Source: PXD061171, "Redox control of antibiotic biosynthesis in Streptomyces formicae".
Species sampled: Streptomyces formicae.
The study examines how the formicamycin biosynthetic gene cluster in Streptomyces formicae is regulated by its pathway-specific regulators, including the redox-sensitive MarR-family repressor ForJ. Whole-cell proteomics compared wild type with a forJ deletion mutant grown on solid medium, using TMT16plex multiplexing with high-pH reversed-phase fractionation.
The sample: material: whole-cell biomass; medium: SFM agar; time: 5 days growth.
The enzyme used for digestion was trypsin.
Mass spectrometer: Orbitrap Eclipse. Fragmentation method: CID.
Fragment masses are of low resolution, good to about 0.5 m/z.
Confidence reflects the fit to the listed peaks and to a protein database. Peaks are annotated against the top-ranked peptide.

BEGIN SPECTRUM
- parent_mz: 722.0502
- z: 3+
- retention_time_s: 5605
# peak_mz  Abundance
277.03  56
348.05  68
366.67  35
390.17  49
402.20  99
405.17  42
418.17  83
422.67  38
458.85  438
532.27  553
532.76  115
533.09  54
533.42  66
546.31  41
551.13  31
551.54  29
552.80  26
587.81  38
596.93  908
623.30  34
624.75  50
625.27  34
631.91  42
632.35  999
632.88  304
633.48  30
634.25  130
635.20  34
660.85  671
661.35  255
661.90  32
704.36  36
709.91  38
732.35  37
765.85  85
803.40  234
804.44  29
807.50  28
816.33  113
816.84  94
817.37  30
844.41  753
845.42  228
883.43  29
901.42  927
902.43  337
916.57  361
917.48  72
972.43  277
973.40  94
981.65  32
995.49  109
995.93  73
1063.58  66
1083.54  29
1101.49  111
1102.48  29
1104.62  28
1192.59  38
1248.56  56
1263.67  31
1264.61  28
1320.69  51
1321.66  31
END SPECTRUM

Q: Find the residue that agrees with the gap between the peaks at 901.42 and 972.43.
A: Gap: 71.01 | Match: alanine (A) | Residue mass: 71.04

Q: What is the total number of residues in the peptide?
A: A total of 18 residues.

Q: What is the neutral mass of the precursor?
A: In daltons, 2163.129, from (m/z − 1.00728) × 3.

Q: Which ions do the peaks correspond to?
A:
y3: 418.17
y5: 634.25
y7: 844.41
y7^2: 422.67
y8: 901.42
y9: 972.43
y10: 1101.49
y11: 1248.56
y11^2: 624.75
b3: 546.31
b5: 732.35
b6: 803.40
b6^2: 402.20
b7: 916.57
b7^2: 458.85
b8: 1063.58
b8^2: 532.27
b9: 1192.59
b9^2: 596.93
b10: 1263.67
b10^2: 632.35
b11: 1320.69
b11^2: 660.85
b13^2: 765.85
b14^2: 816.33
b17^2: 995.49
y8-H2O: 883.43
b9-H2O^2: 587.81
b10-H2O^2: 623.30
b14-H2O^2: 807.50
a5: 704.36
y5+i: 635.20
b6+i: 804.44
b7+i: 917.48
y9+i: 973.40
y10+i: 1102.48
b10+i: 1264.61
b11+i: 1321.66

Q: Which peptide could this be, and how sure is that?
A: (tmtpro)-AVAEGALFEAGPLTDGWR (0.99)